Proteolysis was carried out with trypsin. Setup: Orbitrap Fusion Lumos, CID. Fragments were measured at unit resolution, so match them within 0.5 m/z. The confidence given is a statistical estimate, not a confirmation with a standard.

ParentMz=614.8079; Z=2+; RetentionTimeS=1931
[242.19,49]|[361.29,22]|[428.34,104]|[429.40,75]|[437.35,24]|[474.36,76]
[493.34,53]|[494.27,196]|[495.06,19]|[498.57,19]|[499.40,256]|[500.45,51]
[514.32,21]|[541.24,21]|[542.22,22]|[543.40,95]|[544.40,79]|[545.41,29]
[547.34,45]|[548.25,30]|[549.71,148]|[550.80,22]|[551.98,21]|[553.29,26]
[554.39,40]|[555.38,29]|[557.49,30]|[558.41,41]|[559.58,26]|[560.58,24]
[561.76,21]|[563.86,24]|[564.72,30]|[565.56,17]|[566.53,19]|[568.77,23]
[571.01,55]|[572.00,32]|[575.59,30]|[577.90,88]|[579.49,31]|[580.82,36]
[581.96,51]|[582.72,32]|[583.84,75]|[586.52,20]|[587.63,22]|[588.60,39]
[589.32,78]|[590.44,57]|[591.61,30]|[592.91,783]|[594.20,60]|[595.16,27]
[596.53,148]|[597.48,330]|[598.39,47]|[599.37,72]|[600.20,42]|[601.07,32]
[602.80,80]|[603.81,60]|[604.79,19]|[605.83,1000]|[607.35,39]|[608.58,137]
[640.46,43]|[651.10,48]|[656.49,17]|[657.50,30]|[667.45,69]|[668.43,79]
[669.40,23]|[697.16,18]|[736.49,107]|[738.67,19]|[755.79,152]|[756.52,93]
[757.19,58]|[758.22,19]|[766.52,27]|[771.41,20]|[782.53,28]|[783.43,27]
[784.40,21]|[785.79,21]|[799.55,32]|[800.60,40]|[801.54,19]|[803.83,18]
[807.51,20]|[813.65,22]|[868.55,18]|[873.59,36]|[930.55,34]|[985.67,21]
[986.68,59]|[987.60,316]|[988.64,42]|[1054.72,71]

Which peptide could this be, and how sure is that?
  LQGGHFDLADR (near certain)

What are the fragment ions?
{"y3": 361.29, "y4": 474.36, "y5": 589.32, "y6": 736.49, "y7": 873.59, "y8": 930.55, "y9": 987.60, "y9^2+": 494.27, "b2": 242.19, "b5": 493.34, "b6": 640.46, "b8": 868.55, "b10": 1054.72, "y7-H2O^2+": 428.34, "precursor-H2O^2+": 605.83, "y9 isotope": 988.64}

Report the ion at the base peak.
The ion precursor-H2O^2+ accounts for m/z 605.83: the whole peptide after loss of water.

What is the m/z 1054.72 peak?
The signal at m/z 1054.72 is annotated b10: the first 10 residues (LQGGHFDLAD), charge 1+.

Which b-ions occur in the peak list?
b2, b5, b6, b8 and b10.

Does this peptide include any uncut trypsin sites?
Missed cleavages: none.